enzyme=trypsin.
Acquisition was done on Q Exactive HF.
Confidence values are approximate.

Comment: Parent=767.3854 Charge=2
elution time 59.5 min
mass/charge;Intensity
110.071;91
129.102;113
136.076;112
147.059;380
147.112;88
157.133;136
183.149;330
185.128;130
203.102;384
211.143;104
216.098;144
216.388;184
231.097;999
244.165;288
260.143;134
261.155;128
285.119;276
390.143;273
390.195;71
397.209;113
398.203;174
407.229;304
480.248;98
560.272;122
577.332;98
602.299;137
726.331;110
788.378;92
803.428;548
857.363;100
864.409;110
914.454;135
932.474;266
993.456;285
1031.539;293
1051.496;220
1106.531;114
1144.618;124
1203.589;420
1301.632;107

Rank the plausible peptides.
TNC(+71.04)LVEPEGIYPK
Assignment confidence: 0.90

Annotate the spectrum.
[(129.102, "y1-H2O"), (136.076, "Y immonium"), (147.112, "y1"), (216.098, "b2"), (244.165, "y2"), (390.143, "b3"), (397.209, "internal-PEGI"), (407.229, "y3"), (560.272, "internal-PEGIY"), (577.332, "y5"), (602.299, "b5"), (803.428, "y7"), (914.454, "y8-H2O"), (932.474, "y8"), (1031.539, "y9"), (1144.618, "y10"), (1301.632, "y11-NH3")]

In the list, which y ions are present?
y1, y2, y3, y5, y7, y8, y9 and y10.

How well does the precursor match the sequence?
Taking 767.3845 as the calculated m/z, the error equals +1.2 ppm.